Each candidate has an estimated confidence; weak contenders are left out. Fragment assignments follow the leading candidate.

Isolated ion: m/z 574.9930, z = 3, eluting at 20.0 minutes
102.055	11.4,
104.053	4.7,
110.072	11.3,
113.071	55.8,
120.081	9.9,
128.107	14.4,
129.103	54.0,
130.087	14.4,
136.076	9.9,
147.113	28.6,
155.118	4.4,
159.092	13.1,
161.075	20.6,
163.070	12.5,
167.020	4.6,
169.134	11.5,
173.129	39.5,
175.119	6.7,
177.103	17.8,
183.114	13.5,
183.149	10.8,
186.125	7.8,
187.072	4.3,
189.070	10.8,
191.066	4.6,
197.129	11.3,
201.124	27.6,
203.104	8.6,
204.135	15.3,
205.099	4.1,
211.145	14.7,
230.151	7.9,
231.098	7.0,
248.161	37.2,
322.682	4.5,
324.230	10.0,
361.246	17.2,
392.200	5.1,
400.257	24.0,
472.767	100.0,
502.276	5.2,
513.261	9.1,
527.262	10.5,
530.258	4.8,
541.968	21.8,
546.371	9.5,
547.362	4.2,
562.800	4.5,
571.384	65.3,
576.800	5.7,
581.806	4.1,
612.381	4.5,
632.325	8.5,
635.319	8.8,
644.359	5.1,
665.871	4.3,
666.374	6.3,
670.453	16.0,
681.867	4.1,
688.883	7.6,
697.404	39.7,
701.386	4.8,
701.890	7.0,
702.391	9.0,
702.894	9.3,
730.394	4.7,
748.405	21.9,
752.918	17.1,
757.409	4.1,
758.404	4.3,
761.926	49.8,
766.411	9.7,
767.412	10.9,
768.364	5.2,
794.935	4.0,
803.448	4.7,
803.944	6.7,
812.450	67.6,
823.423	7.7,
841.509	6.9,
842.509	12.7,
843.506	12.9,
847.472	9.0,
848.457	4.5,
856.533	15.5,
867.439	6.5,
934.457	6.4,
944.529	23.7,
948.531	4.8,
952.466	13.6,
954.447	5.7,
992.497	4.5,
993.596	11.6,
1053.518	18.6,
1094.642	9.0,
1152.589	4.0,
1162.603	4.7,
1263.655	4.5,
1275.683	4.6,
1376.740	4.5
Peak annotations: 147.113 y1 +K; 248.161 y2 +T; 361.246 y3 +I; 571.384 y5 +PI; 670.453 y6 +V; 856.533 y7 +W; 993.596 y8 +H; 1094.642 y9 +T; 697.404 y12^2 +GNK; 761.926 y13^2 +E; 812.450 y14^2 +T; 541.968 y14^3; 201.124 b2 +VT; 867.439 b8; 1053.518 b9 +W; 527.262 b9^2; 1152.589 b10 +V; 576.800 b10^2; 681.867 b12^2 +PI; 129.103 y1-H2O; 130.087 y1-NH3; 230.151 y2-H2O; 752.918 y13-H2O^2; 803.448 y14-H2O^2; 803.944 y14-NH3^2; 183.114 b2-H2O; 173.129 a2; 169.134 internal-VP-CO; 183.149 internal-PI-CO; 187.072 internal-EG; 197.129 internal-VP; 203.104 internal-TE-CO; 211.145 internal-PI; 231.098 internal-TE; 324.230 internal-PII; 102.055 imm(E); 110.072 imm(H); 159.092 imm(W)
Proposed sequence: VTEGNKTHWVPIITK - 0.99
Molecular formula: C79H127N21O22
Error: +6.2 ppm
Matched intensity: 53%
Bonds covered: 11 of 14
Source protein: Translation initiation factor 2 subunit gamma (eif2g, Q6LXY6)
Neutral mass: 1721.957 Da

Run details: The study's record names Nitratidesulfovibrio vulgaris str. Hildenborough and Methanococcus maripaludis S2. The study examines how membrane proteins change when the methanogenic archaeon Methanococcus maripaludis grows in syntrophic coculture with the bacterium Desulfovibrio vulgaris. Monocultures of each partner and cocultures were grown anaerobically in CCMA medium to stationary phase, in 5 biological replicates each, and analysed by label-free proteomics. Protein cleavage by trypsin. Data were collected with HCD fragmentation on Orbitrap Exploris 480.